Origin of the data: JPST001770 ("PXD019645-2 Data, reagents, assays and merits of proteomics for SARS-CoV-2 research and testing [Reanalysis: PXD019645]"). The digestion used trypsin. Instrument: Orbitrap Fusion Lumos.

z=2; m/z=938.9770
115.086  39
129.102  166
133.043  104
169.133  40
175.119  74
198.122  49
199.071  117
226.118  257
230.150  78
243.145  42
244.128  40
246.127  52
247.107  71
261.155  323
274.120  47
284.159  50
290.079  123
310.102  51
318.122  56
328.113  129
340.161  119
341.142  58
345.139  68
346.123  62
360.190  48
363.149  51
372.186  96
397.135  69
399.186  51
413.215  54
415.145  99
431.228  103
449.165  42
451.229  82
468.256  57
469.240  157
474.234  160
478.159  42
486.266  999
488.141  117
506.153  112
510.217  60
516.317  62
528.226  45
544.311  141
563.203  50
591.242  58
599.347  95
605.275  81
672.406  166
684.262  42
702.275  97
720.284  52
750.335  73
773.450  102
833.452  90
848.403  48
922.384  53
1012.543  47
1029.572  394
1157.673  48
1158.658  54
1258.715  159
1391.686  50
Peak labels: 129.10 (y1-H2O); 133.04 (immonium C(cam)); 198.12 (PQ-CO internal); 199.07 (b2-H2O); 226.12 (PQ internal); 230.15 (TK internal); 243.15 (y2-H2O); 244.13 (y2-NH3); 246.13 (C[Carbamidomethyl]I-CO internal); 261.16 (y2); 274.12 (C[Carbamidomethyl]I internal); 284.16 (PVS internal); 290.08 (EC[Carbamidomethyl] internal); 328.11 (b3-H2O); 340.16 (PQN internal); 346.12 (b3); 372.19 (y3-NH3); 431.23 (PVSF internal); 468.26 (y4-H2O); 469.24 (y4-NH3); 478.16 (a4); 486.27 (y4); 488.14 (b4-H2O); 506.15 (b4); 544.31 (PVSFL internal); 599.35 (y5); 702.28 (b6-H2O); 720.28 (b6); 833.45 (y7); 1012.54 (y9-NH3); 1029.57 (y9); 1157.67 (y10); 1258.72 (y11); 1391.69 (b12)
Rank 1: ESEC[Carbamidomethyl]ITKPVSFLPQNK (prob. 0.99)
Mods: carbamidomethylation on C4
Precursor mass error: -0.3 ppm
Bonds covered: 9 of 15
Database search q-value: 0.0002
Measured neutral mass: 1875.939 Da